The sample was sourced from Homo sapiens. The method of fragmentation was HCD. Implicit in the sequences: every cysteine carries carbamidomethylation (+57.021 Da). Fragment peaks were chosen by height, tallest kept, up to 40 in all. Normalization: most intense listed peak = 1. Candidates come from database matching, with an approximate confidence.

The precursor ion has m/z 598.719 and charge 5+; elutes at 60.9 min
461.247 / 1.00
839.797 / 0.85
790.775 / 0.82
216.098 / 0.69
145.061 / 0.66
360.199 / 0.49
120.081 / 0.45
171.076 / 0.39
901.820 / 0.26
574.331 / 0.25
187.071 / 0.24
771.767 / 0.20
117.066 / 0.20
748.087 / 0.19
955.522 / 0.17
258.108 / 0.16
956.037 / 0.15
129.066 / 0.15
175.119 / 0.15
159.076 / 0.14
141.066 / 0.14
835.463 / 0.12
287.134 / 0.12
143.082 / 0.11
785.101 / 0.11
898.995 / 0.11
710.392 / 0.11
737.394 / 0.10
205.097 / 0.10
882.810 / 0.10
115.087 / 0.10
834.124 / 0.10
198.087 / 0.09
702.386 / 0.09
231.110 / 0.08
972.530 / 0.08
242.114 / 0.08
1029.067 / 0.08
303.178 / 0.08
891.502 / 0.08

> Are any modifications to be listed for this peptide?
None to report.

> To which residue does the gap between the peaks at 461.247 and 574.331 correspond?
gap=113.084; residue=leucine or isoleucine (L/I); residue mass=113.084

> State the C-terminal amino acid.
Arginine, R.

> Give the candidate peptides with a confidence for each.
SGAAGEFGALQTVRLERYKAFYITGGAR
Assignment confidence: high

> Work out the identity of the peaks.
int. AA-28 at 115.087, a2 at 117.066, Imm-F at 120.081, int. GA at 129.066, int. TG-18 at 141.066, int. AA at 143.082, b2 at 145.061, int. TG at 159.076, y1 at 175.119, int. GE at 187.071, b3-18 at 198.087, int. FG at 205.097, b3 at 216.098, int. AGE at 258.108, b4 at 287.134, y3 at 303.178, y4 at 360.199, y5 at 461.247, y6 at 574.331, y18^3 at 710.392, y7 at 737.394, y19^3 at 748.087, y20^3 at 771.767, y21^3 at 790.775, y22^3 at 839.797, y23^3 at 882.810, y24^3 at 901.820

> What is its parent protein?
Arylsulfatase G (ARSG, Q96EG1), residues 411 to 438.